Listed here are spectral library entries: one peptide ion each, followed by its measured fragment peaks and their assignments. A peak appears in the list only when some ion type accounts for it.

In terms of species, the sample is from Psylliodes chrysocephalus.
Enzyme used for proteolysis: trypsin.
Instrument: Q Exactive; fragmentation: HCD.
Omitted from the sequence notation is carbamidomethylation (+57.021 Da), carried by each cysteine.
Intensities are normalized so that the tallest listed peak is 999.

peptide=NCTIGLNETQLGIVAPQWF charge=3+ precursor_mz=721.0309
159.092 999 immonium W
166.086 251 y1
275.081 345 b2
284.196 56 internal IGL
297.154 93 internal APQ
341.218 53 internal GIVA
352.165 334 y2
358.117 255 b3-H2O
412.199 255 internal PQW
471.198 278 b4-H2O
560.254 62 y4-NH3
577.276 775 y4
642.289 57 b6-NH3
648.319 176 y5
659.318 279 b6
773.359 56 b7
902.406 174 b8
1131.523 54 b10
1301.628 74 b12
Assignment confidence: very strong, 99%

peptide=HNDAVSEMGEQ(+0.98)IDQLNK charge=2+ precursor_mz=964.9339
147.113 311 y1
229.119 101 internal ID
244.129 162 y2-NH3
252.109 916 b2
261.155 644 y2
301.115 106 internal NDA
349.126 178 b3-H2O
357.174 189 internal IDQ
367.136 448 b3
374.240 322 y3
438.173 579 b4
485.272 277 y4-NH3
502.298 510 y4
509.247 278 a5
537.241 999 b5
617.325 287 y5
624.277 211 b6
730.402 195 y6
753.317 399 b7
884.352 322 b8
955.940 390 p-H2O(2+)
956.428 646 p-NH3(2+)
1045.511 408 y9
1070.413 184 b10
1176.549 294 y10
1199.467 288 b11
1305.590 190 y11
1312.546 230 b12
1392.635 766 y12
1427.583 343 b13
1491.692 209 y13
1555.626 190 b14
1562.716 172 y14
1668.716 181 b15
1677.737 291 y15
1791.792 201 y16
Assignment confidence: very strong, 98%

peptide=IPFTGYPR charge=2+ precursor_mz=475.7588
70.066 698 immonium P
86.097 402 immonium L/I
120.081 98 immonium F
175.118 16 y1
183.149 196 a2
211.144 148 b2
217.133 519 internal PF-CO
245.128 308 internal PF
255.145 64 y2-NH3
272.170 49 y2
346.174 68 internal PFT
361.684 18 y6-H2O(2+)
410.211 449 y7-H2O(2+)
419.215 999 y7(2+)
435.230 19 y3
492.257 231 y4
575.297 13 y5-H2O
593.304 599 y5
722.356 21 y6-H2O
740.372 441 y6
837.423 185 y7
Assignment confidence: very strong, 99%